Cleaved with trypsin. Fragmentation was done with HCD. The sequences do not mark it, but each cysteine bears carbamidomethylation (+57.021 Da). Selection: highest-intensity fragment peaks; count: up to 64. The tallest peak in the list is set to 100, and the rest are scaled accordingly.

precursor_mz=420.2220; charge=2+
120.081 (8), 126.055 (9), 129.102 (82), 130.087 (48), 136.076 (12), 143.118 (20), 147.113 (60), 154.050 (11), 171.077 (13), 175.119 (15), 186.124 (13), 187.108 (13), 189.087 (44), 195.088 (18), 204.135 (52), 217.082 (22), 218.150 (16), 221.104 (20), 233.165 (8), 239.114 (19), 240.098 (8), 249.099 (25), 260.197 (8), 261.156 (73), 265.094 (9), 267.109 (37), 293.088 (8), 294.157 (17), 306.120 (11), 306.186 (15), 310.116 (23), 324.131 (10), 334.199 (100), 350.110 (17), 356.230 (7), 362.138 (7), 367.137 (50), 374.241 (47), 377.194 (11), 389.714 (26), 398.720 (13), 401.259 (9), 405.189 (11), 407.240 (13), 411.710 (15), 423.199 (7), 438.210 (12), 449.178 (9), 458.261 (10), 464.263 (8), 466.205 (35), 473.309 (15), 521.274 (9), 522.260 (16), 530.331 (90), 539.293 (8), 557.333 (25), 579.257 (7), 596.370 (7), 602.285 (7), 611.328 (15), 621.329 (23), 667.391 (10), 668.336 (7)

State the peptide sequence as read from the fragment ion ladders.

Converting the precursor at m/z 420.2220 (2+) to neutral mass gives 838.429 Da.

The y-ion series, read from the C-terminus, with a start of 19.018 (water plus a proton):
y1 147.113: +128.095 = K
y2 204.135: +57.022 = G
y3 261.156: +57.021 = G
y4 374.241: +113.085 = L/I
y5 473.309: +99.068 = V
y6 530.331: +57.022 = G
y7 667.391: +137.060 = H
Step from the final y ion to the whole peptide (MH+): 172.05 = tentatively D + G, order unknown

Reading from the N-terminal end, the b series starts at a proton (1.007):
b 310.116: +309.109 = residues not identified by this step
b 367.137: +57.021 = G
b 466.205: +99.068 = V

Partial sequence: [172.05 Da]HGVLGGK. L = Leu or Ile.

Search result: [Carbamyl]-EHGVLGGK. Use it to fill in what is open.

The gap of 172.05 is [Carbamyl]-E, calculated 172.048.
The peptide's calculated mass is 838.430 Da.

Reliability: almost certain
Assignments: 147.113 = y1 +K | 204.135 = y2 +G | 261.156 = y3 +G | 374.241 = y4 +L | 473.309 = y5 +V | 530.331 = y6 +G | 667.391 = y7 +H | 334.199 = y7 2+ | 310.116 = b2 +[Carbamyl]-EH | 367.137 = b3 +G | 466.205 = b4 +V | 129.102 = y1-H2O | 130.087 = y1-NH3 | 186.124 = y2-H2O | 187.108 = y2-NH3 | 356.230 = y4-H2O | 438.210 = a4 | 411.710 = precursor-NH3 2+ | 195.088 = int(HG) | 294.157 = int(HGV) | 407.240 = int(HGVL)